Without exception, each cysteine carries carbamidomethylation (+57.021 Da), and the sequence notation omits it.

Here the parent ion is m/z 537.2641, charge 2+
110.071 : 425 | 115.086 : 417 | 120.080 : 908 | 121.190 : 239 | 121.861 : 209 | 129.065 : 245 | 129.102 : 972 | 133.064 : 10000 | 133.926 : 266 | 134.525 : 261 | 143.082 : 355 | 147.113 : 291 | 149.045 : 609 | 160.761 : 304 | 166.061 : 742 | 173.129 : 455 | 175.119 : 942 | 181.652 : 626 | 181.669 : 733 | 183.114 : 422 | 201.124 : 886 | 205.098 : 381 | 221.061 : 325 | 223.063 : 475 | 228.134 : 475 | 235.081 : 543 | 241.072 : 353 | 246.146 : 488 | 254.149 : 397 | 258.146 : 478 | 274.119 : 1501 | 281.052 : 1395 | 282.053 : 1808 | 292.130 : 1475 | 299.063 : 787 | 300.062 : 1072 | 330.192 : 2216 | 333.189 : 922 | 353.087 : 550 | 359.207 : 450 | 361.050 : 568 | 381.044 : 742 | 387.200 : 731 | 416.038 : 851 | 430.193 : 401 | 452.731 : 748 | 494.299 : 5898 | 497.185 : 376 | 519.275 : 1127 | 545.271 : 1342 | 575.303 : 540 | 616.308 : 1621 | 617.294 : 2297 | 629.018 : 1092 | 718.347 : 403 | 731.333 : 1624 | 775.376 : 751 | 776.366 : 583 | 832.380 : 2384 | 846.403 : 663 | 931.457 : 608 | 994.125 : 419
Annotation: a2 (115.086), b2 (143.082), y1 (175.119), y3 (333.189), y5 (545.271), y6 (616.308), y7 (731.333), y8 (832.380), y9 (931.457)
Peptide call: AAVTDAPDGTR
Confidence in the match: 0.99
Modified residues: none
Elemental formula: C43H72N14O18
Calculated mass: 1072.5149 Da
Mass error: -1.2 ppm
Intensity explained: 16%
Backbone bonds with an ion: 7 of 10
From protein: Probable histone acetyltransferase Rv0428c (Rv0428c, P96274)
Taxon: Mycobacterium tuberculosis
Precursor neutral mass: 1072.514 Da

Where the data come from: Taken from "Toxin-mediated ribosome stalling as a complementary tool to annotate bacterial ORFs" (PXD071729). Taxon: Mycobacterium tuberculosis H37Rv. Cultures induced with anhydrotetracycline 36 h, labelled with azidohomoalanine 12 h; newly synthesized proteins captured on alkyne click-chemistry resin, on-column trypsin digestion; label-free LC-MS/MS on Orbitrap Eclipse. Protease: trypsin. Data acquired on Orbitrap Eclipse.